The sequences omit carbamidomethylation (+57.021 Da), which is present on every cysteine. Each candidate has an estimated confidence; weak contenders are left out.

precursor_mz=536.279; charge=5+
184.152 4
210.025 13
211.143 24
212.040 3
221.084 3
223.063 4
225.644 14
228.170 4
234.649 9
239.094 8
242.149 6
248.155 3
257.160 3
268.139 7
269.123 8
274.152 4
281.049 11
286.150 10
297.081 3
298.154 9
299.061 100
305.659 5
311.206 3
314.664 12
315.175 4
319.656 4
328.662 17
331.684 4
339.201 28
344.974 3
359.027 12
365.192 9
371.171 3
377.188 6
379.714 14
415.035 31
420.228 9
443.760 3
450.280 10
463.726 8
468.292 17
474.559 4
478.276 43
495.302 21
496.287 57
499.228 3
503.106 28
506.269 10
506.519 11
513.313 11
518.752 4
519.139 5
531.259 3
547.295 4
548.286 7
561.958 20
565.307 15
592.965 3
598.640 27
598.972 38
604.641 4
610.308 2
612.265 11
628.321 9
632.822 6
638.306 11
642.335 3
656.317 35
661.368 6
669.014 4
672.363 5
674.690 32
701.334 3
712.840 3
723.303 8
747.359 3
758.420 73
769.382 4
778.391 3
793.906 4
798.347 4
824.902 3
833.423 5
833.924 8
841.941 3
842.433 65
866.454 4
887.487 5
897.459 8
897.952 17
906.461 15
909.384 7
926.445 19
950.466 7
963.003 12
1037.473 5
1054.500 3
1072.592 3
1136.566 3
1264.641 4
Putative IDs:
1. ERPLCPLQPQN(deam)RDWKPLQCLK | probable, 85%
2. ERPLCPLQPQ(deam)NRDWKPLQCLK | outside chance, 10%
Modifications: deamidation on N11 | Molecular formula: C117H189N35O33S2 | Calculated mass: 2676.3628 Da | Bond coverage: 15 of 20 | Measured neutral mass: 2676.359 Da | Stretches of unproven order: E1-R2, P3-L4, R12-D13, C19-K21
Peaks accounted for, taking the likeliest candidate: 420.228 y3 +CLK, 548.286 y4 +Q, 661.368 y5 +L, 758.420 y6 +P, 379.714 y6 2+, 443.760 y7 2+ +K, 1072.592 y8 +W, 672.363 y10 2+ +RD, 793.906 y12 2+ +QN(deam), 842.433 y13 2+ +P, 561.958 y13 3+, 906.461 y14 2+ +Q, 604.641 y14 3+, 963.003 y15 2+ +L, 642.335 y15 3+, 674.690 y16 3+ +P, 286.150 b2 +ER, 496.287 b4 +PL, 656.317 b5 +C, 328.662 b5 2+, 377.188 b6 2+ +P, 866.454 b7 +L, 610.308 b10 2+ +QPQ, 531.259 y4-NH3, 833.423 y13-H2O 2+, 833.924 y13-NH3 2+, 897.459 y14-H2O 2+, 897.952 y14-NH3 2+, 268.139 b2-H2O, 269.123 b2-NH3, 365.192 b3-H2O, 478.276 b4-H2O, 638.306 b5-H2O, 319.656 b5-H2O 2+, 468.292 a4, 628.321 a5, 211.143 int. PL, 242.149 int. LQ, 339.201 int. PLQ, 371.171 int. PLC, 499.228 int. CPLQ, 798.347 int. PQN(deam)RDW

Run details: The study covers Homo sapiens and Mus musculus. Protein cleavage by trypsin. Run on Q Exactive.